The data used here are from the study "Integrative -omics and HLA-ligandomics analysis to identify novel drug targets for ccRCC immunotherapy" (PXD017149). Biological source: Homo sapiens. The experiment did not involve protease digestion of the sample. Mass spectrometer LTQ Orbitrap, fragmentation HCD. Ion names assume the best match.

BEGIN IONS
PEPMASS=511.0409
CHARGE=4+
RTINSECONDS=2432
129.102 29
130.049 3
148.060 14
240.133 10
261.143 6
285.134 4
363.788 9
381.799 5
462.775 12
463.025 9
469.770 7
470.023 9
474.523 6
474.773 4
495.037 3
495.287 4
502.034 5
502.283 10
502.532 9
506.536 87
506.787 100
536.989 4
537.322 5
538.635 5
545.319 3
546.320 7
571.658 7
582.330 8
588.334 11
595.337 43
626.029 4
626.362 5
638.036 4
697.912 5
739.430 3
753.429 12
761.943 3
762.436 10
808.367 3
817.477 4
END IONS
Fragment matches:
y1	148.060
y2	261.143
y13^3+	538.635
y14^3+	571.658
y15^3+	595.337
y16^3+	638.036
b13^2+	762.436
y1-18	130.049
b2-18	240.133
b13-18^2+	753.429
b14-18^2+	817.477
precursor-18^4+	506.536
precursor-17^4+	506.787
Candidate: EKAVLRKERDNLAKELE
Certainty: highly likely
Runners-up: none in contention
Modifications: none | Molecular formula: C87H153N27O29 | Calculated mass: 2040.1328 Da | Matched intensity: 62% | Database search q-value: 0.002 | Protein match: Plasmalemma vesicle-associated protein (PLVAP, Q9BX97) | Protein positions: 350-366 | Precursor neutral mass: 2040.134 Da